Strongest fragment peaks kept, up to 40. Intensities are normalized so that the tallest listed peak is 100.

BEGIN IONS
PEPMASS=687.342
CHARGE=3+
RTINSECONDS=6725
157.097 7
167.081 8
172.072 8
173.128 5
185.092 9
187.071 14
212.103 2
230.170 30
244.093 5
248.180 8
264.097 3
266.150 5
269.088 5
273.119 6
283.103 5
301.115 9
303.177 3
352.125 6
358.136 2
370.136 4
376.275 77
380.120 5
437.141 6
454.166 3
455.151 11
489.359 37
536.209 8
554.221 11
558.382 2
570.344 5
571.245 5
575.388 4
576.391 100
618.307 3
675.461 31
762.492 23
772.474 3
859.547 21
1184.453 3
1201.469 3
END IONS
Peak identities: 376.275 y1 +K(tmt); 489.359 y2 +L; 576.391 y3 +S; 675.461 y4 +V; 762.492 y5 +S; 859.547 y6 +P; 172.072 b3 +GGG; 301.115 b4 +E; 358.136 b5 +G; 571.245 b7 +NV; 1201.469 b13; 558.382 y3-H2O; 283.103 b4-H2O; 454.166 b6-H2O; 455.151 b6-NH3; 554.221 b7-NH3; 1184.453 b13-NH3; 273.119 a4; 157.097 internal-PS-CO; 167.081 internal-PS-H2O; 185.092 internal-PS; 187.071 internal-GE; 212.103 internal-NP; 244.093 internal-GGE; 230.170 cleaved tag
Peptide candidates: {"GGGEGNVDETGNNPSVSLK(tmt)": 0.99}
Modifications: a TMT 6/10/11-plex tag on K19; Chemical formula: C81[13C]4H139N24[15N]O34; Explained intensity: 85%; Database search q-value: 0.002; Precursor neutral mass: 2059.004 Da

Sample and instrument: Species of origin: Homo sapiens. Recorded for this sample: material: lung tissue; clinical group: never-smoker lung adenocarcinoma without EGFR or ALK alteration; extract: tryptic peptides, high-pH reversed-phase fraction, global proteome; fraction: 12. The protease here was trypsin. Instrument: Q Exactive; fragmentation: HCD.